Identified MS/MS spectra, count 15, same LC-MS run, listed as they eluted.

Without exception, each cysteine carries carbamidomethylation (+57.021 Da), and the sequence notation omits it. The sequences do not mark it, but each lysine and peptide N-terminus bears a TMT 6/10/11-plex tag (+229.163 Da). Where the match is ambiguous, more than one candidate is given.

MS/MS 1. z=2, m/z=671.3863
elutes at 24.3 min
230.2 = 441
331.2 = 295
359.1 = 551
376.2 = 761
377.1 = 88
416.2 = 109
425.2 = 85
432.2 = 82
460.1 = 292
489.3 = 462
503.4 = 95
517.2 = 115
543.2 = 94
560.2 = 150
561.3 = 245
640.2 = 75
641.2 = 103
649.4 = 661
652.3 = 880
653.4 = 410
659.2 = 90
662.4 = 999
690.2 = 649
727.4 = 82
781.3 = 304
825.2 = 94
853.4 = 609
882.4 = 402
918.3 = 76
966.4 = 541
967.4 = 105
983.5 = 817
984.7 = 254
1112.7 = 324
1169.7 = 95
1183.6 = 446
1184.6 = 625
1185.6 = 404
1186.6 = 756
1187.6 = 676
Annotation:
376.2,y1 +K
489.3,y2 +L
652.3,y3 +Y
781.3,y4 +E
882.4,y5 +T
983.5,y6 +T
359.1,b1 +E
460.1,b2 +T
561.3,b3 +T
690.2,b4 +E
853.4,b5 +Y
966.4,b6 +L
543.2,b3-H2O
331.2,a1
432.2,a2
662.4,p-H2O^2
377.1,y1 13C
653.4,y3 13C
967.4,b6 13C
984.7,y6 13C
Call: ETTEYLK
Estimated probability: 0.99

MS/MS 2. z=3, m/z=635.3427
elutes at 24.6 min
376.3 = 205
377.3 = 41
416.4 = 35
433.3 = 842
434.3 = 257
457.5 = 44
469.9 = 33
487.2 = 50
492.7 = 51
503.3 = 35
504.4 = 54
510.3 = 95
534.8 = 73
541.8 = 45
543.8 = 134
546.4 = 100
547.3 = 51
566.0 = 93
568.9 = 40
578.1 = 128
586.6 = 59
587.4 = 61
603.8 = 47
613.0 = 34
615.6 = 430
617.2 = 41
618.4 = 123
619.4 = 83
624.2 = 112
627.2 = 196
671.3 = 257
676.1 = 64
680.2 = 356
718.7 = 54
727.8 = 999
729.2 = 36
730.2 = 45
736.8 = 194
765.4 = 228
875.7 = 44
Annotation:
376.3,y1 +K
433.3,y2 +G
546.4,y3 +I
487.2,b3 +ADA
457.5,b8^2
680.2,b13^2
765.4,b15^2 +IG
578.1,b11-H2O^2
377.3,y1 13C
434.3,y2 13C
Call: ADAGPSGQGDSVSIGK
Estimated probability: 0.90

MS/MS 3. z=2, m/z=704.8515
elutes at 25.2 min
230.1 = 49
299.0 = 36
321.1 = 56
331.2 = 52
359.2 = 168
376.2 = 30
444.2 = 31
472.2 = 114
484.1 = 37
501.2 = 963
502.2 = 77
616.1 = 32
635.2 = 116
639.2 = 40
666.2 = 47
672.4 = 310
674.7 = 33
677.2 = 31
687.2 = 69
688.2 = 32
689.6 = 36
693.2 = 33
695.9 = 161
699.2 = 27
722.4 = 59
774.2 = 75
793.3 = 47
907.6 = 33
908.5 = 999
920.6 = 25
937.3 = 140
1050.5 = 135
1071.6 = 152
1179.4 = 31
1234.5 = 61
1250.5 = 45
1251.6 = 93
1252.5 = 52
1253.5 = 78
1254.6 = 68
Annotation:
501.2,y3 +YYR
616.1,y4 +D
687.2,y5 +A
774.2,y6 +S
937.3,y7 +Y
1050.5,y8 +I
359.2,b1 +E
472.2,b2 +I
635.2,b3 +Y
722.4,b4 +S
793.3,b5 +A
908.5,b6 +D
1071.6,b7 +Y
1234.5,b8 +Y
321.1,y2-NH3
484.1,y3-NH3
331.2,a1
444.2,a2
695.9,p-H2O^2
502.2,y3 13C
688.2,y5 13C
Call: EIYSADYYR
Estimated probability: 0.99

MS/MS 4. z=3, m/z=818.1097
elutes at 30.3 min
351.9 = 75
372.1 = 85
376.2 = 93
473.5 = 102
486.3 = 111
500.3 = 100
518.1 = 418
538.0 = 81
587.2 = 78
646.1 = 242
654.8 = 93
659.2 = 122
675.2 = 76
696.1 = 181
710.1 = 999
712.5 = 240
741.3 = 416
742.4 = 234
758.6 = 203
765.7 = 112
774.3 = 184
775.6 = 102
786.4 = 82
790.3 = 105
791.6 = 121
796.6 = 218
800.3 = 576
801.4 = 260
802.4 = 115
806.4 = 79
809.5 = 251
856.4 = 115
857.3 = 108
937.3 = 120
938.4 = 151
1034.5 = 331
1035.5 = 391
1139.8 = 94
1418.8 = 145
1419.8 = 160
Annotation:
486.3,y4
741.3,y7 +PGT
937.3,y9 +PV
1034.5,y10 +P
518.1,y10^2
351.9,b2^2 +KD
473.5,b4^2 +NE
538.0,b5^2 +E
1418.8,b8 +SEQ
710.1,b8^2
758.6,b9^2 +P
856.4,b11^2 +PV
1139.8,b17^2
372.1,y3-NH3
646.1,y12^2 or b7^2
742.4,y7 13C
1419.8,b8 13C
Call: KDNEESEQPPVPGTPTLR
Estimated probability: 0.99

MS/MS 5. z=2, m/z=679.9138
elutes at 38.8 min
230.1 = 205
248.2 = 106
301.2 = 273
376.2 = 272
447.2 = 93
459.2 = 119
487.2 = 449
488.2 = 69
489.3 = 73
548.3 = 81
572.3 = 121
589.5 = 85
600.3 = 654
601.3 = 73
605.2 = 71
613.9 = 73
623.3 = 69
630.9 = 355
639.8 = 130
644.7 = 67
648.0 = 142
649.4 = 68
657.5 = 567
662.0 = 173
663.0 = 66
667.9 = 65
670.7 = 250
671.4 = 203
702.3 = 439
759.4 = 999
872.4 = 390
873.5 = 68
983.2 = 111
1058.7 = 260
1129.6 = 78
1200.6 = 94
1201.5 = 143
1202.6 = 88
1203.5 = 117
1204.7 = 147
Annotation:
376.2,y1 +K
447.2,y2 +A
548.3,y3 +T
605.2,y4 +G
702.3,y5 +P
759.4,y6 +G
872.4,y7 +L
1058.7,y8 +W
301.2,b1 +A
487.2,b2 +W
600.3,b3 +L
657.5,b4 +G
459.2,a2
572.3,a3
670.7,p-H2O^2
488.2,b2 13C
601.3,b3 13C
873.5,y7 13C
Call: AWLGPGTAK
Estimated probability: 0.99

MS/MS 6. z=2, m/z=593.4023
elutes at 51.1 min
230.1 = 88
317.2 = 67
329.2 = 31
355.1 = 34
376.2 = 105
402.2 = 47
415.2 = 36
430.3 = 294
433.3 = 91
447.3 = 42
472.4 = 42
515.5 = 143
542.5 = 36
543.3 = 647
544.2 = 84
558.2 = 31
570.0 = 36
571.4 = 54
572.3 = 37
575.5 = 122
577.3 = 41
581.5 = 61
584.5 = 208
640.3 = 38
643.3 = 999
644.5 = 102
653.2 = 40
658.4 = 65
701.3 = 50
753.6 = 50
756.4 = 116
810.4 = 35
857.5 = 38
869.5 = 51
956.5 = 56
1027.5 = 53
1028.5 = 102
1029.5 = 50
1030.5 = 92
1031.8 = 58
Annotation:
376.2,y1 +K
433.3,y2 +G
643.3,y4 +PL
756.4,y5 +I
869.5,y6 +L
317.2,b1 +S
430.3,b2 +L
543.3,b3 +I
640.3,b4 +P
753.6,b5 +L
810.4,b6 +G
415.2,y2-H2O
402.2,a2
515.5,a3
584.5,p-H2O^2
544.2,b3 13C
644.5,y4 13C
Call: SLIPLGK
Estimated probability: 0.90
Alternative assignments: SLLPLGK - 0.10
Mass alone cannot separate the I and L versions.

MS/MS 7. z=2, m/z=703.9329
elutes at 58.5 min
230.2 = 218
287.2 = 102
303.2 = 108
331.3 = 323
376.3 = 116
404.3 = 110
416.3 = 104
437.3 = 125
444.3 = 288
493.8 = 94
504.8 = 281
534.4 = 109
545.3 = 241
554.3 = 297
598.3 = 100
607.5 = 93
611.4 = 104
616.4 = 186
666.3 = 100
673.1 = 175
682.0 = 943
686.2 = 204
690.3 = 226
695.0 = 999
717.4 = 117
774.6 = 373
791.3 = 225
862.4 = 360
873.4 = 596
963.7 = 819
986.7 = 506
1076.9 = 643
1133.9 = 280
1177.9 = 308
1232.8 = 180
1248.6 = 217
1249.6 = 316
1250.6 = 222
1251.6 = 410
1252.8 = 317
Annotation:
534.4,y4
690.3,y6 +GV
791.3,y7 +T
862.4,y8 +A
963.7,y9 +T
1076.9,y10 +I
331.3,b1 +T
444.3,b2 +I
545.3,b3 +T
616.4,b4 +A
717.4,b5 +T
774.6,b6 +G
873.4,b7 +V
986.7,b8 +L
1133.9,b9 +F
1232.8,b10 +V
404.3,y3-NH3
598.3,b4-H2O
303.2,a1
416.3,a2
695.0,p-H2O^2
Call: TITATGVLFVR
Estimated probability: 0.99

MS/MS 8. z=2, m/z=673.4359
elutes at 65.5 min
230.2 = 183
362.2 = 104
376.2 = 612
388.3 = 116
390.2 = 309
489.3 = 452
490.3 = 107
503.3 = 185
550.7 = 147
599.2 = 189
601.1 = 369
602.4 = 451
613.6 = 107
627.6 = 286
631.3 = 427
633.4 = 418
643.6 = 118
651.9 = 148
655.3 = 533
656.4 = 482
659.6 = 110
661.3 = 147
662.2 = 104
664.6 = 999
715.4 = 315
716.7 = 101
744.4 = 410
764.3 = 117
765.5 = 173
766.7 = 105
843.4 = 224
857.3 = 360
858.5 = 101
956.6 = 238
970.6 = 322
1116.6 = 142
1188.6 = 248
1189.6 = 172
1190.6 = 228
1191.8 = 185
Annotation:
376.2,y1 +K
489.3,y2 +L
602.4,y3 +L
715.4,y4 +L
843.4,y5 +Q
956.6,y6 +L
390.2,b1 +C
503.3,b2 +L
631.3,b3 +Q
744.4,b4 +L
857.3,b5 +L
970.6,b6 +L
362.2,a1
664.6,p-H2O^2
490.3,y2 13C
858.5,b5 13C
Call: CLQLLLK
Estimated probability: 0.99

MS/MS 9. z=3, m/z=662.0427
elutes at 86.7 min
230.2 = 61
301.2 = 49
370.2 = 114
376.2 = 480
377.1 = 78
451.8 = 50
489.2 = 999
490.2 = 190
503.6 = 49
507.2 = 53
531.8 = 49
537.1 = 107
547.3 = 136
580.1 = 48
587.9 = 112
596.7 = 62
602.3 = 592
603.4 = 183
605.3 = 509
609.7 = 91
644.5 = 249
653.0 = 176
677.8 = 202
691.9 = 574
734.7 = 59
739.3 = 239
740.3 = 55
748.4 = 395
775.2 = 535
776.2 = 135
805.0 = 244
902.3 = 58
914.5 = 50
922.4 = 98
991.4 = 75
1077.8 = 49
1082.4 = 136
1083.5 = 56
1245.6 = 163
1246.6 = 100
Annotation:
376.2,y1 +K
489.2,y2 +L
602.3,y3 +L
739.3,y4 +H
370.2,y4^2
902.3,y5 +Y
451.8,y5^2
531.8,y6^2 +C
605.3,y7^2 +F
377.1,b1 +F
547.3,b3 +AV
775.2,b5 +LD
922.4,b6 +F
1082.4,b7 +C
1245.6,b8 +Y
691.9,b9^2 +H
748.4,b10^2 +L
805.0,b11^2 +L
490.2,y2 13C
603.4,y3 13C
740.3,y4 13C
776.2,b5 13C
1083.5,b7 13C
1246.6,b8 13C
Call: FAVLDFCYHLLK
Estimated probability: 0.99

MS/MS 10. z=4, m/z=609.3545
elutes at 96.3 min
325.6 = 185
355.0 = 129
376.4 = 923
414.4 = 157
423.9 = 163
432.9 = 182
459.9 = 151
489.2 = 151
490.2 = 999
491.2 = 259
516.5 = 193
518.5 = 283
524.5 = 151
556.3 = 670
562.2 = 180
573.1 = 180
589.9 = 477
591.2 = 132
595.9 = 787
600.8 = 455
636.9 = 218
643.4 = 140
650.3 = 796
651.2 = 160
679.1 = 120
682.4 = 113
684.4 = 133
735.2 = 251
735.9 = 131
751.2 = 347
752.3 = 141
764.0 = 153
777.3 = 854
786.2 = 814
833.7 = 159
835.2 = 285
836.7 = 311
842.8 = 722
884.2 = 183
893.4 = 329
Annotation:
490.2,y2 +NK
650.3,y3 +C
325.6,y3^2
751.2,y4 +T
432.9,y5^2 +L
684.4,b4
459.9,b6^2 +PH
516.5,b7^2 +L
573.1,b8^2 +L
679.1,b10^2 +PD
735.2,b11^2 +I
786.2,b12^2 +T
842.8,b13^2 +L
893.4,b14^2 +T
376.4,y1 or y4^2
491.2,y2 13C
651.2,y3 13C
752.3,y4 13C
Call: IPMLPHLLPDITLTCNK
Estimated probability: 0.99

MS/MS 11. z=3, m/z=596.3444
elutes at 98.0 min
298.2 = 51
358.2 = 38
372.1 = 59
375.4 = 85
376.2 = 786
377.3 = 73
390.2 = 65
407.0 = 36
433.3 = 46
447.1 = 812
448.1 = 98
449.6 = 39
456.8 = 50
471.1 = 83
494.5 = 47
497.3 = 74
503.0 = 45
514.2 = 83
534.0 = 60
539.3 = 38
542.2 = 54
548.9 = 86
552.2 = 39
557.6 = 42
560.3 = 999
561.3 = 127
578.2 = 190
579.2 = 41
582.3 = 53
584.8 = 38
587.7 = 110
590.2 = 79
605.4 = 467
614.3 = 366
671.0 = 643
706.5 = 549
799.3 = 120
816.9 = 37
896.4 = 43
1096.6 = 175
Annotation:
376.2,y1 +K
447.1,y2 +A
560.3,y3 +I
799.3,b5
456.8,b6^2 +I
514.2,b7^2 +D
614.3,b9^2 +SI
671.0,b10^2 +I
706.5,b11^2 +A
358.2,y1-H2O
542.2,y3-H2O
587.7,y9-H2O^2
578.2,b3-NH3
1096.6,b8-H2O
548.9,b8-H2O^2
605.4,b9-H2O^2
448.1,y2 13C
561.3,y3 13C
579.2,b3-NH3 13C
Call: FSMGFIDSIIAK
Estimated probability: 0.90

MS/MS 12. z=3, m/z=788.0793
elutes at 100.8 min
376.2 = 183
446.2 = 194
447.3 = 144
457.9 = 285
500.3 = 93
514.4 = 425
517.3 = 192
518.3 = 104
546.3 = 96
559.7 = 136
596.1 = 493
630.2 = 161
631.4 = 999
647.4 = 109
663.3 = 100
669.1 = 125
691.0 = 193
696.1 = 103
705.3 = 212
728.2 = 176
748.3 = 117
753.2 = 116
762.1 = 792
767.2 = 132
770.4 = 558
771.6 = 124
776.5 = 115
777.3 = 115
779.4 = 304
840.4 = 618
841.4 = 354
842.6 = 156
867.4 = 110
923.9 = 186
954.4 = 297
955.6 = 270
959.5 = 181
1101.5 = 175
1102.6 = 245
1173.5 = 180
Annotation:
446.2,y4
517.3,y5 +A
630.2,y6 +L
840.4,y8 +PL
954.4,y9 +N
1101.5,y10 +F
728.2,b4
457.9,b5^2 +W
514.4,b6^2 +L
596.1,b7^2 +Y
631.4,b8^2 +A
762.1,b10^2 +FN
923.9,b13^2 +PLL
841.4,y8 13C
Call: DMHDWLYAFNPLLAGTIR
Estimated probability: 0.99

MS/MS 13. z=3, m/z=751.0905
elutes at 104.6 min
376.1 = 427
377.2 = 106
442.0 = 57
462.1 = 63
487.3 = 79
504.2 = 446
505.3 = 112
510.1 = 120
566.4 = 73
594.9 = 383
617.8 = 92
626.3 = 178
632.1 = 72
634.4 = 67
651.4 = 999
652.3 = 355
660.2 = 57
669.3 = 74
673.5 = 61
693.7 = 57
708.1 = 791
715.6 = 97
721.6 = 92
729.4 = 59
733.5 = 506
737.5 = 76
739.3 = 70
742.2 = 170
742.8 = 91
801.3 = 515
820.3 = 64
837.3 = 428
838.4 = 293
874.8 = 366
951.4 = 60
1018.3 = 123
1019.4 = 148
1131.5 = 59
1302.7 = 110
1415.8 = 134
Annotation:
376.1,y1 +K
504.2,y2 +Q
837.3,y4 +WF
617.8,y8^2
1018.3,b8
510.1,b8^2
1131.5,b9 +L
566.4,b9^2
594.9,b10^2 +G
708.1,b12^2 +LL
801.3,b13^2 +W
874.8,b14^2 +F
487.3,y2-NH3
634.4,y3-NH3
820.3,y4-NH3
715.6,y11-NH3^2
651.4,y3 or b11^2
377.2,y1 13C
505.3,y2 13C
838.4,y4 13C
Call: EEM(+15.99)GIGGVLGLLWFQK
Estimated probability: 0.90

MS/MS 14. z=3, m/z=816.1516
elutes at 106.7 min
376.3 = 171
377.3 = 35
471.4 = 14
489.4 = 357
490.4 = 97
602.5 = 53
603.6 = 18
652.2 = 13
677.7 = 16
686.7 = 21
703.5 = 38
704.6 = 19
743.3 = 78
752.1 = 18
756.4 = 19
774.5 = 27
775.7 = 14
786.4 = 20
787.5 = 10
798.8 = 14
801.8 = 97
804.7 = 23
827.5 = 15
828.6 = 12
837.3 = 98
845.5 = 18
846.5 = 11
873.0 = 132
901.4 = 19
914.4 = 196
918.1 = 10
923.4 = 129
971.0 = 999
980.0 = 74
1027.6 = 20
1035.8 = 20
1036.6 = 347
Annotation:
376.3,y1 +K
489.4,y2 +L
602.5,y3 +L
703.5,y4 +T
774.5,y5 +A
786.4,b5
801.8,b14^2
837.3,b15^2 +A
923.4,b17^2 +AT
980.0,b18^2 +L
971.0,b18-H2O^2
914.4,b17-H2O^2 or b17-NH3^2
377.3,y1 13C
490.4,y2 13C
603.6,y3 13C
704.6,y4 13C
787.5,b5 13C
Call: IGCLLSGGLDSSLVAATLLK
Estimated probability: 0.90

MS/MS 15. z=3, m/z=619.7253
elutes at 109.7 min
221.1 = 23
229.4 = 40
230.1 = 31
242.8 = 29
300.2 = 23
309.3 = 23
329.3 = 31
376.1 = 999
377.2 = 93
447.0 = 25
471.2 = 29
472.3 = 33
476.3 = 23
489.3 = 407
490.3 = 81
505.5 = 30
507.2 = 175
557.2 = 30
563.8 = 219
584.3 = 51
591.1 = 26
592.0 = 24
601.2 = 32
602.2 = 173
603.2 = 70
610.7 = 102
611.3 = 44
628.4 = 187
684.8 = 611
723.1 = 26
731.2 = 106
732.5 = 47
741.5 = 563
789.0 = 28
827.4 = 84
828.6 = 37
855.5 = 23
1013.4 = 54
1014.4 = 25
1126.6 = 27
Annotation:
376.1,y1 +K
489.3,y2 +L
602.2,y3 +L
731.2,y4 +E
827.4,b6
1013.4,b7 +W
1126.6,b8 +L
563.8,b8^2
628.4,b9^2 +E
684.8,b10^2 +L
741.5,b11^2 +L
471.2,y2-H2O
584.3,y3-H2O
732.5,b11-H2O^2
377.2,y1 13C
490.3,y2 13C
603.2,y3 13C
828.6,b6 13C
1014.4,b7 13C
Call: VSLGQLWLELLK
Estimated probability: 0.99

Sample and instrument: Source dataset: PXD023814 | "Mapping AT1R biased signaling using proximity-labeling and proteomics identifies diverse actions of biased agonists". Material from Homo sapiens was analysed. Sample details: material: cells (streptavidin-enriched proximity-labeled proteins); genotype: doxycycline-inducible AT1R-APEX overexpression; extract: biotin-streptavidin enrichment; method: TMT multiplexed labeling, Orbitrap. Protease for the digest: trypsin. Fragment ions were generated by CID. Expect fragment mass errors of up to 0.5 m/z.